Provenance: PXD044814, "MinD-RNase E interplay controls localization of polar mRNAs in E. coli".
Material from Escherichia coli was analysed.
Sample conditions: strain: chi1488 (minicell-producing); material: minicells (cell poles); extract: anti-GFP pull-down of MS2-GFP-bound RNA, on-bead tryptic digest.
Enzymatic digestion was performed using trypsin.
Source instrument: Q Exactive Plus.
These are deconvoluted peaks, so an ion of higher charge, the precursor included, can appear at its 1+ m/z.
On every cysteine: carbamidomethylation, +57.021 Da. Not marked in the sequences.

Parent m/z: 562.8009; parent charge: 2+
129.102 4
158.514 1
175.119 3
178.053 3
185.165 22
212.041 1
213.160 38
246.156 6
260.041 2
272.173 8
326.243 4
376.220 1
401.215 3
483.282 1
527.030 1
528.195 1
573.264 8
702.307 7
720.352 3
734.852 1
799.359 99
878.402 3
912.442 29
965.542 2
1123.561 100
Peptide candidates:
#1 IVLPEGDEPR (0.99)
Chemical formula: C49H81N13O17
Calculated monoisotopic mass: 1123.5873 Da
Precursor error: -0.1 ppm
Protein's organism: Escherichia coli
Measured neutral mass: 1123.587 Da
Stretches of unproven order: I1-V2, G6-D7
Interpreted peaks:
175.12 → y1
185.17 → a2
213.16 → b2
272.17 → y2
326.24 → b3
401.22 → y3
528.20 → PEGDE internal
573.26 → y5
702.31 → y6
799.36 → y7
912.44 → y8